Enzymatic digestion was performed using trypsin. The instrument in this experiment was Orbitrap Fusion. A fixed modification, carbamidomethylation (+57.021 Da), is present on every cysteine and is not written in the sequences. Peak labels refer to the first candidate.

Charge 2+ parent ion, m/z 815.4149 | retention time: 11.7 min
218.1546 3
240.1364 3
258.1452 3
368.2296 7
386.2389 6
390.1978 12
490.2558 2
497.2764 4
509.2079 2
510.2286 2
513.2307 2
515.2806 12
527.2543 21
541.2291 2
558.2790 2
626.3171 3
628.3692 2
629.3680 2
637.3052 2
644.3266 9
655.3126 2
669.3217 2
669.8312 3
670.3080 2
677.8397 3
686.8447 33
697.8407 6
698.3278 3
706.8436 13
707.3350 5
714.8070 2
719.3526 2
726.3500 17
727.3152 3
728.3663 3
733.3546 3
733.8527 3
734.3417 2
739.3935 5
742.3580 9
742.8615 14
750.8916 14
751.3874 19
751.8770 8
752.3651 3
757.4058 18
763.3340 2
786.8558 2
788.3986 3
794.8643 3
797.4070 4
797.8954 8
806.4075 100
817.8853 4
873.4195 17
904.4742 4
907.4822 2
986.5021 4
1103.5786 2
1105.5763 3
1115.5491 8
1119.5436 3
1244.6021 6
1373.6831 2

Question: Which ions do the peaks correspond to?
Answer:
ion	m/z
y(4)	390.20
y(5) +H	527.25
y(6) +Q	655.31
y(7) +A	726.35
y(8) +F	873.42
y(9) +I	986.50
y(10) +E	1115.55
y(10)^2+	558.28
y(11) +E	1244.60
y(12)^2+ +K	686.84
y(13)^2+ +K	750.89
b(2) +EK	258.15
b(3) +K	386.24
b(4) +E	515.28
b(5) +E	644.33
b(6) +I	757.41
b(7) +F	904.47
b(9) +AQ	1103.58
b(12)^2+ +HGD	706.84
b(13)^2+ +A	742.36
y(5)-17	510.23
y(6)-18	637.31
y(12)-18^2+	677.84
b(2)-18	240.14
b(3)-18	368.23
b(4)-18	497.28
b(5)-18	626.32
b(6)-18	739.39
b(12)-18^2+	697.84
b(12)-17^2+	698.33
b(13)-18^2+	733.35
b(13)-17^2+	733.85
parent-18^2+	806.41
b(13)^2+ M+1	742.86
y(13)^2+ M+1	751.39

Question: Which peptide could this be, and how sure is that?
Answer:
1. EKKEEIFAQHGDAK, 0.99

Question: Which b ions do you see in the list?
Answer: b2, b3, b4, b5, b6, b7, b9, b12 and b13.